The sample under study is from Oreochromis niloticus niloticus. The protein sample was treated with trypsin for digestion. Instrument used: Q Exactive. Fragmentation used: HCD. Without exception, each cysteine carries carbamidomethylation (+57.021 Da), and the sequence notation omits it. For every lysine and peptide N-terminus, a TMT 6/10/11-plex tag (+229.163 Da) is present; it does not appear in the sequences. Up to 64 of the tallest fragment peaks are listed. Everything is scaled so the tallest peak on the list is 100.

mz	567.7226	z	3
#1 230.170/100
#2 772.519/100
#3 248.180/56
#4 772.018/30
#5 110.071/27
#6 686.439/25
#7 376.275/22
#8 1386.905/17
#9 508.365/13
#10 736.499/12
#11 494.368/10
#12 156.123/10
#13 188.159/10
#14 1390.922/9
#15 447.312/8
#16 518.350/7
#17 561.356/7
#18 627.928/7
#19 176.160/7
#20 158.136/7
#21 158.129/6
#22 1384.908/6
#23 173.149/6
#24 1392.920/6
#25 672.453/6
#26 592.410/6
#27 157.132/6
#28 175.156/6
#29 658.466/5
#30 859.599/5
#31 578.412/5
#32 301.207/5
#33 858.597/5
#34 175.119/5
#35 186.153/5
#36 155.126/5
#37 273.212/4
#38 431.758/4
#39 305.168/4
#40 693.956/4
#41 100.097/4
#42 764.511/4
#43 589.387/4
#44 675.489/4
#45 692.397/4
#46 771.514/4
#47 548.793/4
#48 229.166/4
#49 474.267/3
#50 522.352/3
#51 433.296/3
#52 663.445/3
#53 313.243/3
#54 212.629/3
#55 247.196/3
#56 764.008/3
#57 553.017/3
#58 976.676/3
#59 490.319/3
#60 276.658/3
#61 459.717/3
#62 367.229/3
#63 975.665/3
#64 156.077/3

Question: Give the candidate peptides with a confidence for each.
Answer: AKKPAAAK
Confidence: confident
Next best: none

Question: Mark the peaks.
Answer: whole tag at 230.170, y5 at 686.439, y1 at 376.275, b3^2 at 508.365, y2 at 447.312, y3 at 518.350, b6^2 at 627.928, b5^2 at 592.410, b2 at 658.466, b1 at 301.207, a1 at 273.212, y4 at 589.387, y6^2 at 522.352, b7^2 at 663.445